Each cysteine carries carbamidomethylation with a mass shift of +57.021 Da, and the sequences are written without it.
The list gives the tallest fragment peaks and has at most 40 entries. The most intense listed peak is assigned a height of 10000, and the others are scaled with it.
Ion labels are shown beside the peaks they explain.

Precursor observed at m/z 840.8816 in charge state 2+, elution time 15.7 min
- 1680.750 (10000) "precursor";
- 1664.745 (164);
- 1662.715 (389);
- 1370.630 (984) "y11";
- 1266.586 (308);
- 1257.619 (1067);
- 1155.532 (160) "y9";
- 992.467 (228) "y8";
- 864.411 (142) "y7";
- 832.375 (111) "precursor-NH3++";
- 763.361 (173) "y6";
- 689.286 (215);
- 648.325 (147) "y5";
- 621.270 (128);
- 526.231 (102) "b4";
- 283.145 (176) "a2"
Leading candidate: FYSQYQTDEEKSR
P(correct): 0.99
Elemental formula: C73H105N19O27 | Explained intensity: 84% | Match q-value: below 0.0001

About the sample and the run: organism=Flavobacterium johnsoniae. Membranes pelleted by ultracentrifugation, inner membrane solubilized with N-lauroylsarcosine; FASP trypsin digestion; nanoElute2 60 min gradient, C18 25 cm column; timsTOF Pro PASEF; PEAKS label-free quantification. Digestion enzyme: trypsin. Data acquired on timsTOF Pro.